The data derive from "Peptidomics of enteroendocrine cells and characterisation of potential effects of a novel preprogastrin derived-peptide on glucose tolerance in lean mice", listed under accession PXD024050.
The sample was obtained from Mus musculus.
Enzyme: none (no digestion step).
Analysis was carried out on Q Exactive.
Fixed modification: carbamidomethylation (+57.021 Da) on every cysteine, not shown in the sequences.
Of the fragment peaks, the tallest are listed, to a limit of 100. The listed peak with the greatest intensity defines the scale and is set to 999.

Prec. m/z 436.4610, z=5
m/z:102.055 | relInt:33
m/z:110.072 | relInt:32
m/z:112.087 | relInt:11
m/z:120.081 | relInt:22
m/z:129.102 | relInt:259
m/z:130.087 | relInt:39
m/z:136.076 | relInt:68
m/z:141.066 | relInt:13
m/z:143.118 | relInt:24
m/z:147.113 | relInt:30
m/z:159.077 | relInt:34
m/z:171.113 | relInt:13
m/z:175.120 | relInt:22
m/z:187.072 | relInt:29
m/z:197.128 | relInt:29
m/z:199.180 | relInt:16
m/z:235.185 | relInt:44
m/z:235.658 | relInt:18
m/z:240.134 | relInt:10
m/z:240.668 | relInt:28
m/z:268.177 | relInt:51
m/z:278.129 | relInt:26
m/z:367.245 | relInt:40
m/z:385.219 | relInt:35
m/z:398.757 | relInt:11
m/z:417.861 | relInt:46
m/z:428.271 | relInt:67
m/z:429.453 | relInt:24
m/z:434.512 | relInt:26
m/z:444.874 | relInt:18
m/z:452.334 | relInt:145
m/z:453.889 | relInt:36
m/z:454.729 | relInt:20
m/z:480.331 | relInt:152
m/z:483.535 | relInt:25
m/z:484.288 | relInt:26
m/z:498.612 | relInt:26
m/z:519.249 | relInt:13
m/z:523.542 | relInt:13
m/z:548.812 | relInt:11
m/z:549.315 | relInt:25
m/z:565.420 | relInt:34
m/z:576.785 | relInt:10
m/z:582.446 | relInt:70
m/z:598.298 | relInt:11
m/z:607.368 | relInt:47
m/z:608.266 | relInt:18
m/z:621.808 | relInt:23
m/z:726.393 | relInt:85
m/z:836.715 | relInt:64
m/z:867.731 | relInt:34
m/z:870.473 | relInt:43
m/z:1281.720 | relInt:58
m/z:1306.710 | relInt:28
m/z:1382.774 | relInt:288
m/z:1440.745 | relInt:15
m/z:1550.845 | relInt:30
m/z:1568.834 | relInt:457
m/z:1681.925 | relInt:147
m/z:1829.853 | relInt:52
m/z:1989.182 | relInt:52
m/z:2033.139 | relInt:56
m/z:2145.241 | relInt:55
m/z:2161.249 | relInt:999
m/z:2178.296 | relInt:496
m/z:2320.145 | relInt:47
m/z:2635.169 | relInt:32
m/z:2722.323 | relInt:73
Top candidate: KRVLLGETGKEKLPRYYK
How sure: 90%
Molecular formula: C100H168N28O26; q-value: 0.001; Protein: Small ribosomal subunit protein uS17 (Rps11, P62281); Protein positions: 21-38; Organism: Mus musculus; Measured neutral mass: 2177.269 Da
Labelled peaks:
y13	1568.834
y11	1382.774
y1-H2O	129.102
b4-NH3	480.331
y14	1681.925
y5	726.393
immonium Y	136.076
y10	1281.720
y17-NH3	2033.139
b2-NH3	268.177
b3-NH3	367.245
y1-NH3	130.087
immonium E	102.055
y13-H2O	1550.845
y1	147.113
b4-NH3^2+	240.668
y7^2+	484.288
y8^2+	548.812
immonium R-NH3	112.087
b7^2+	398.757